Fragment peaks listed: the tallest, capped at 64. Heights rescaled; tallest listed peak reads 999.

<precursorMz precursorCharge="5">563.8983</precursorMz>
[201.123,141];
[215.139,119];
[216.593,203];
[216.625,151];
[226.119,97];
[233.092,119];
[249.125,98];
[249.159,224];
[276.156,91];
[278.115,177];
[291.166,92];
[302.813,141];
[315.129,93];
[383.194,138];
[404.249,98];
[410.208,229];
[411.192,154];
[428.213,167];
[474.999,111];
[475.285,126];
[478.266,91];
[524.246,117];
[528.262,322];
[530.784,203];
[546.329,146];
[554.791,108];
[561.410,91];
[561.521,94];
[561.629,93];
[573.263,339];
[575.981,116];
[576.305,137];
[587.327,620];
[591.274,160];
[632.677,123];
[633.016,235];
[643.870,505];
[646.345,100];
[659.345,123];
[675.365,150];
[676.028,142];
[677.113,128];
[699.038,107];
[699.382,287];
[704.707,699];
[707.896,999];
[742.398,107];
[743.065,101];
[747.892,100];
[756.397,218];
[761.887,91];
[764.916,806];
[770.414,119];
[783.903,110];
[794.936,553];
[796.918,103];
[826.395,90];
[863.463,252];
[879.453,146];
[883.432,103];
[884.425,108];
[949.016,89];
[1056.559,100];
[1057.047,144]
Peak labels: 276.156: y2 +EK; 404.249: y3 +K; 475.285: y4 +A; 546.329: y5 +A; 675.365: y6 +E; 879.453: y8 +GF; 794.936: y14^2; 863.463: y15^2 +H; 575.981: y15^3; 632.677: y17^3 +GL; 1056.559: y19^2 +SE; 704.707: y19^3; 742.398: y20^3 +I; 315.129: b3 +QAD; 428.213: b4 +L; 591.274: b5 +Y; 646.345: b17^3; 659.345: y12-18^2; 410.208: b4-18; 411.192: b4-17; 573.263: b5-18; 633.016: y17^3+i
Peptide: QADLYISEGLHPRIITEGFEAAKEK (0.99)
Modifications: none
Theoretical neutral mass: 2814.4552 Da
Error: -0.0 ppm
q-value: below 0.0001
From protein: T-complex protein 1 subunit zeta (Cct6a, P80317)
Residues: 105-129
Protein's organism: Mus musculus
Measured neutral mass: 2814.455 Da

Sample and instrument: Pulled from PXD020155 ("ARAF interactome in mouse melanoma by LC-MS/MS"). Taxon: Mus musculus. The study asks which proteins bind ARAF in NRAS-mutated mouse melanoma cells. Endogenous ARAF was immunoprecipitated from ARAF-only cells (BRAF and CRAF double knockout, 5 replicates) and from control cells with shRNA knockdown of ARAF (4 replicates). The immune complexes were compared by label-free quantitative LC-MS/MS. Recorded for this sample: strain: NRAS-mutated mouse melanoma cells; material: cultured melanoma cells; medium: HAM F-12 with 10% fetal bovine serum; extract: anti-ARAF immunoprecipitation, on-bead tryptic digest. Protease: trypsin. Peptides were fragmented with HCD and the spectra were recorded on Q Exactive HF-X.